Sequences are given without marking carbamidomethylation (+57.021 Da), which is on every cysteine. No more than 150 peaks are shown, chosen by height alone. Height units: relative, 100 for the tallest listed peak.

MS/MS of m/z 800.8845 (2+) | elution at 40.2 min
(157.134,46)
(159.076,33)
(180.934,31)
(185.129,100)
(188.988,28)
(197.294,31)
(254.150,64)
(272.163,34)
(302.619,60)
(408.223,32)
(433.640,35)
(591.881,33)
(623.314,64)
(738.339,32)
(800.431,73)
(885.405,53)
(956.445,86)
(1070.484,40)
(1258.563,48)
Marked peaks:
y(3) +FNK	408.223
y(5) +SQ	623.314
y(6) +D	738.339
y(7) +F	885.405
y(8) +A	956.445
y(9) +N	1070.484
y(11) +ST	1258.563
b(2) +IA	185.129
b(3) +S	272.163
b(3)-H2O	254.150
a(2)	157.134
internal AS	159.076
Suggested sequence: IASASTNAFDSQFNK
Assignment confidence: confident, 99%
Mods: none | Mass error: +1.0 ppm | Share of listed intensity explained: 68% | Bonds covered: 9 of 14 | Protein's organism: Aspergillus brasiliensis

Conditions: The sample was taken from Aspergillus brasiliensis CBS 101740. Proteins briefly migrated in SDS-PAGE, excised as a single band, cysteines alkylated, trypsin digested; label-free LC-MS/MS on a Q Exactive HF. Sample conditions: strain: CBS 101740; material: conidia; treatment: pulsed light; dose: 1.24 J/cm2. Enzyme: trypsin. The peptides were measured on Q Exactive HF.